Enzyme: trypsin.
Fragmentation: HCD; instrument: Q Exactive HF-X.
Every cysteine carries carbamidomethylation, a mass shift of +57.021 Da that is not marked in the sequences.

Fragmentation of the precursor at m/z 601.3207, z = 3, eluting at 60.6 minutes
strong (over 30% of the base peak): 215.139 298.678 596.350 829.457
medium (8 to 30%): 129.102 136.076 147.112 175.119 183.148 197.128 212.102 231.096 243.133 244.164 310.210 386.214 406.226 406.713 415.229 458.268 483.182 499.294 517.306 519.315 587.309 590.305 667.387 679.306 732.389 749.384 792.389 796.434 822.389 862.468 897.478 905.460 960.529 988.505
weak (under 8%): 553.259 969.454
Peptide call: SEEHPVLLTEAPINPR (0.85); or SEEHPVLLTEAPLNPR (0.15)
I/L variants: identical fragment masses.
Modified residues: none
Error: +1.8 ppm
Cleavages seen: 10 of 15
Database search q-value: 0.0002
Precursor neutral mass: 1800.940 Da
Residues the ladder does not order: S1-H4, P5-V6, N14-P15
Peaks accounted for for the leading candidate: 175.119 is y1; 386.214 is y3; 499.294 is y4; 596.350 is y5; 298.678 is y5++; 667.387 is y6; 796.434 is y7; 897.478 is y8; 483.182 is b4; 679.306 is b6; 792.389 is b7; 988.505 is b9-H2O; 197.128 is int. PV; 212.102 is int. NP; 215.139 is int. LT; 231.096 is int. TE; 310.210 is int. PVL